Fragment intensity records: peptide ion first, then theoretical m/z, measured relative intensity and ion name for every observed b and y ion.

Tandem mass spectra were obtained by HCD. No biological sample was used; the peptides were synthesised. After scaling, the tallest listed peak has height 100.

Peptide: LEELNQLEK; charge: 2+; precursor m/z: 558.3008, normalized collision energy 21
147.113 11 y1
243.134 89 b2
276.155 9 y2
372.177 21 b3
389.239 5 y3
437.237 5 y7^2+
485.261 9 b4
501.759 8 y8^2+
517.298 5 y4
599.304 2 b5
631.341 26 y5
727.362 4 b6
744.425 23 y6
840.446 3 b7
873.468 100 y7
969.489 4 b8
1002.510 16 y8

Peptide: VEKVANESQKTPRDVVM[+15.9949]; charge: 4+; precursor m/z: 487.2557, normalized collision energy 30
166.053 100 y1
229.118 25 b2
265.122 7 y2
357.213 9 b3
385.706 3 b7^2+
429.222 3 b8^2+
456.282 8 b4
481.260 2 y8^2+
527.319 4 b5
528.278 34 b14^3+
557.299 6 b10^2+
561.300 44 b15^3+
573.302 10 y15^3+
594.323 35 b16^3+
616.316 6 y16^3+
641.362 3 b6
653.327 3 y11^2+
710.348 3 y12^2+
732.371 14 y6
745.867 7 y13^2+
770.404 5 b7
791.913 11 b14^2+
795.401 8 y14^2+
833.419 8 y7
841.447 31 b15^2+
857.436 2 b8
961.514 1 y8
985.495 1 b9

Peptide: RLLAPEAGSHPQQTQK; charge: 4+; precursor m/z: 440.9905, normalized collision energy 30
147.113 7 y1
270.192 8 b2
275.171 2 y2
276.187 1 b5^2+
365.198 15 y6^2+
376.219 3 y3
383.277 42 b3
433.728 5 y7^2+
436.549 28 y12^3+
454.314 100 b4
477.244 2 y8^2+
504.278 3 y4
505.754 12 y9^2+
541.273 36 y10^2+
605.794 18 y11^2+
632.336 3 y5
654.321 13 y12^2+
680.409 8 b6
729.389 31 y6
866.448 2 y7
1010.501 1 y9

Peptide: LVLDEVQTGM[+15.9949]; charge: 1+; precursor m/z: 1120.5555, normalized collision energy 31
166.053 34 y1
213.160 58 b2
223.075 49 y2
324.122 72 y3
326.244 18 b3
441.271 46 b4
452.181 79 y4
551.249 24 y5
570.313 100 b5
669.382 50 b6
795.319 3 y7
797.440 16 b7
898.488 9 b8
908.403 3 y8
955.509 5 b9

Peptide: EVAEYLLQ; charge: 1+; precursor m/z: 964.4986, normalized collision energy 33
147.076 63 y1
229.118 31 b2
260.160 83 y2
300.155 60 b3
429.198 100 b4
592.261 74 b5
705.345 38 b6

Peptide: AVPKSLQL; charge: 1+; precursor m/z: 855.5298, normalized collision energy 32
171.113 6 b2
260.160 40 y2
373.245 15 y3
483.293 100 b5
596.377 29 b6
724.435 16 b7

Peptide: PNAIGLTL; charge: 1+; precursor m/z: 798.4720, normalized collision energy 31
212.103 30 b2
233.150 4 y2
283.140 100 b3
396.224 26 b4
453.246 19 b5
516.339 4 y5
566.330 17 b6
667.377 6 b7

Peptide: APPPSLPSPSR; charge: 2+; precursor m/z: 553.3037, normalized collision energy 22
169.097 35 b2
266.150 8 b3
420.732 2 y8^2+
469.259 100 y9^2+
517.785 40 y10^2+
543.289 8 y5
563.319 5 b6
743.405 1 y7
840.457 16 y8
937.510 75 y9

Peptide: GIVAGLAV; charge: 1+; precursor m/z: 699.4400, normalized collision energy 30
171.113 2 b2
189.123 9 y2
270.181 16 b3
302.207 2 y3
341.218 32 b4
359.229 10 y4
398.240 63 b5
430.266 18 y5
511.324 100 b6
582.361 79 b7

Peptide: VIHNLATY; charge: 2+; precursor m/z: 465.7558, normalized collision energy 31
182.081 100 y1
213.160 4 b2
283.129 48 y2
289.176 2 b5^2+
350.219 34 b3
375.219 2 b7^2+
464.262 42 b4
577.346 44 b5
648.383 35 b6
718.352 1 y6
749.430 5 b7

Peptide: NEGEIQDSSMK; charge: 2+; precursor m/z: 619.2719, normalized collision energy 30
147.113 15 y1
244.093 49 b2
278.153 2 y2
301.114 10 b3
365.185 11 y3
404.697 1 y7^2+
430.157 14 b4
452.217 18 y4
567.244 34 y5
695.303 45 y6
808.387 43 y7
937.430 17 y8
994.451 100 y9
1091.431 2 b10
1123.494 2 y10

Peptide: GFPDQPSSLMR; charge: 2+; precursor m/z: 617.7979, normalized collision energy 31
175.119 5 y1
205.097 4 b2
302.150 2 b3
306.159 4 y2
345.684 2 y6^2+
419.243 3 y3
506.276 3 y4
515.753 59 y9^2+
545.235 2 b5
589.287 2 y10^2+
593.308 8 y5
690.360 100 y6
818.419 27 y7
933.446 27 y8
1030.499 27 y9

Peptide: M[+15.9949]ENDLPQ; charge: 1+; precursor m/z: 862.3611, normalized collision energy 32
147.076 4 y1
244.129 69 y2
277.085 24 b2
357.213 4 y3
391.128 13 b3
506.155 100 b4
619.239 12 b5

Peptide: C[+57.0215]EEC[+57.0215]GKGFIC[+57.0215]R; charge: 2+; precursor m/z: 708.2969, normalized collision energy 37
175.119 30 y1
290.081 63 b2
335.150 22 y2
419.123 34 b3
419.224 3 y7^2+
448.234 18 y3
499.239 19 y8^2+
563.760 5 y9^2+
595.302 18 y4
628.282 6 y10^2+
652.324 100 y5
780.419 25 y6
837.440 76 y7
997.471 57 y8
1126.513 43 y9
1255.556 7 y10